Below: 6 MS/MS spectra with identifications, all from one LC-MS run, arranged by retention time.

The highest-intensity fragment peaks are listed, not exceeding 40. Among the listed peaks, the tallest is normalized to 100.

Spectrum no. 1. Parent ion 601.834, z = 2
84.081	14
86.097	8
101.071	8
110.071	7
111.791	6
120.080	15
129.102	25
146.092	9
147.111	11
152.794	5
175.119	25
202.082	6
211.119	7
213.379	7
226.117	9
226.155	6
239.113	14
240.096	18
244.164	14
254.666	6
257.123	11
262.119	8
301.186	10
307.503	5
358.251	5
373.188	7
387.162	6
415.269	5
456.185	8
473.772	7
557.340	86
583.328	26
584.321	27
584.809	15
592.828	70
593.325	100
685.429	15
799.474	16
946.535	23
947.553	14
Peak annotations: 84.081 = imm. K-17; 101.071 = a1; 120.080 = imm. F; 175.119 = y1; 226.155 = int. KP; 239.113 = b2-18; 240.096 = b2-17; 257.123 = b2; 262.119 = int. FN; 387.162 = b3-17; 473.772 = y8^2; 557.340 = y5; 592.828 = prec-18^2; 593.325 = prec-17^2; 685.429 = y6; 799.474 = y7; 946.535 = y8
Putative peptide: QQFNKPSVVR
P(correct): 99%
Alternatives: n/a

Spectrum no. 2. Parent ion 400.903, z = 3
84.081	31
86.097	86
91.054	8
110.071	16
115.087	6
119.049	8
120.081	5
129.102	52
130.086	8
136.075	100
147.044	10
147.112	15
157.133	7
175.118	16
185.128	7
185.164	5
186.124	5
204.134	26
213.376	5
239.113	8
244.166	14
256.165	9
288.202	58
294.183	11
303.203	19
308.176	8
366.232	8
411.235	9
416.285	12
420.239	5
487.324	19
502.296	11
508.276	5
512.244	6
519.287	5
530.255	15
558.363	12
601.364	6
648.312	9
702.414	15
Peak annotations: 84.081 = imm. K-17; 86.097 = imm. L/I; 129.102 = y1-18; 130.086 = y1-17; 147.112 = y1; 186.124 = y2-18; 204.134 = y2; 244.166 = y5^2; 256.165 = int. IAA; 303.203 = y3; 416.285 = y4; 487.324 = y5; 512.244 = b5-18; 519.287 = b11-17^2; 530.255 = b5; 558.363 = y6
Putative peptide: GNKTEIAALVGK
P(correct): 99%
Alternatives: n/a

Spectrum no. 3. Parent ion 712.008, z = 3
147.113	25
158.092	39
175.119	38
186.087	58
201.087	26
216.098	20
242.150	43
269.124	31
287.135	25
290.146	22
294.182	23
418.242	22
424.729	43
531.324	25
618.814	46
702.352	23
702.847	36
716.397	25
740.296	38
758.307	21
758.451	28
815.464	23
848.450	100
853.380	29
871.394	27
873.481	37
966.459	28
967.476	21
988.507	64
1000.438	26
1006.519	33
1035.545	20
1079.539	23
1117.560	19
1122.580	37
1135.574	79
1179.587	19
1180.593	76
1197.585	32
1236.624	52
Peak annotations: 147.113 = y1; 201.087 = b2; 269.124 = int. QGT-18; 287.135 = int. QGT; 294.182 = y2; 424.729 = y7^2; 740.296 = b7-18; 758.307 = b7; 848.450 = y7; 853.380 = b8-18; 871.394 = b8; 967.476 = y17^2; 988.507 = y9-18; 1000.438 = b9; 1006.519 = y9; 1117.560 = y10-17
Putative peptide: AEHDFGTIEQGTPQETVFK
P(correct): 90%
Alternatives: n/a

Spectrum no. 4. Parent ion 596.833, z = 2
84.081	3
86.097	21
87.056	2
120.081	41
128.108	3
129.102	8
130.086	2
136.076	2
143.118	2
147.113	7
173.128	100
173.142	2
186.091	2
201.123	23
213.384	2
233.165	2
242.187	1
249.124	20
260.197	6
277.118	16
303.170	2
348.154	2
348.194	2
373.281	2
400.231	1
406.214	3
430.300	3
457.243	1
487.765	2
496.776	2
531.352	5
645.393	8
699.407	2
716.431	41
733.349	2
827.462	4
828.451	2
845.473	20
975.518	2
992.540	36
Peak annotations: 84.081 = imm. K-17; 86.097 = imm. L/I; 87.056 = imm. N; 120.081 = imm. F; 129.102 = y1-18; 130.086 = y1-17; 147.113 = y1; 173.128 = a2; 201.123 = b2; 242.187 = y2-18; 249.124 = int. FE-28; 260.197 = y2; 277.118 = int. FE; 348.154 = int. FEA; 348.194 = b3; 373.281 = y3; 430.300 = y4; 487.765 = y9-18^2; 496.776 = y9^2; 531.352 = y5; 645.393 = y6; 699.407 = y7-17; 716.431 = y7; 827.462 = y8-18; 828.451 = y8-17; 845.473 = y8; 975.518 = y9-17; 992.540 = y9
Putative peptide: SIFEANTGILK
P(correct): 99%
Alternatives: n/a

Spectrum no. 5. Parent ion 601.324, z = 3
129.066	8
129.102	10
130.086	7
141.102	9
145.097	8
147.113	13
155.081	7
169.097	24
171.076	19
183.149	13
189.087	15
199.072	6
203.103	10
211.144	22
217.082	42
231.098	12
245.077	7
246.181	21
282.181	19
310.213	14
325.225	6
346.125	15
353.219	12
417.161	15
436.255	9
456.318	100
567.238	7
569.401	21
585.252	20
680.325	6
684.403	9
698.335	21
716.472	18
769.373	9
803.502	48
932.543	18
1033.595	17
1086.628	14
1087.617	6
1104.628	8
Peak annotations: 129.102 = y1-18; 130.086 = y1-17; 141.102 = int. AP-28; 147.113 = y1; 169.097 = int. AP; 183.149 = int. LP-28; 189.087 = a2; 199.072 = b2-18; 203.103 = int. TE-28; 211.144 = int. LP; 217.082 = b2; 231.098 = int. TE; 245.077 = int. DE; 246.181 = y2; 282.181 = int. PAL; 310.213 = int. PIV; 346.125 = b3; 353.219 = int. APAL; 417.161 = b4; 456.318 = y4; 567.238 = b6-18; 569.401 = y5; 585.252 = b6; 680.325 = b7-18; 684.403 = y13-18^2; 698.335 = b7; 716.472 = y6; 769.373 = b8; 803.502 = y7; 932.543 = y8; 1033.595 = y9; 1086.628 = y10-18; 1104.628 = y10
Putative peptide: TDEAPALATESFLPIVK
P(correct): 99%
Alternatives: n/a

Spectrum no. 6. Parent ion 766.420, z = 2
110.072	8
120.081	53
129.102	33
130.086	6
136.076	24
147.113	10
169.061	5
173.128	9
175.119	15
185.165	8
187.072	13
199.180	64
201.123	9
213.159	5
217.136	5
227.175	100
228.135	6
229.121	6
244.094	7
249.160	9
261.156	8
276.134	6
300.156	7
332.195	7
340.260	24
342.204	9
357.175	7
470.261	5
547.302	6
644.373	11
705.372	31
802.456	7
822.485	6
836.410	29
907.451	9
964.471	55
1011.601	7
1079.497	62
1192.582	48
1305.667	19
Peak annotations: 175.119 = y1; 199.180 = a2; 201.123 = int. LD-28; 227.175 = b2; 229.121 = int. LD; 244.094 = int. DGA; 340.260 = b3; 342.204 = int. ILD; 357.175 = int. LDGA; 547.302 = y4; 705.372 = y6; 836.410 = y7; 907.451 = y8; 964.471 = y9; 1079.497 = y10; 1192.582 = y11; 1305.667 = y12
Putative peptide: ILILDGAMGTMLQR
P(correct): 99%
Alternatives: n/a

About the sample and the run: Source organism: Maribacter sp. MAR_2009_72. Experimental condition: strain: MAR_2009_72 (DSM 29384); material: cells; medium: HaHa_100V with 0.3 g/L casamino acids; treatment: galactose; dose: 2 g/L; time: harvest at OD600 0.25. The digestion used trypsin. Acquisition: HCD on Q Exactive HF.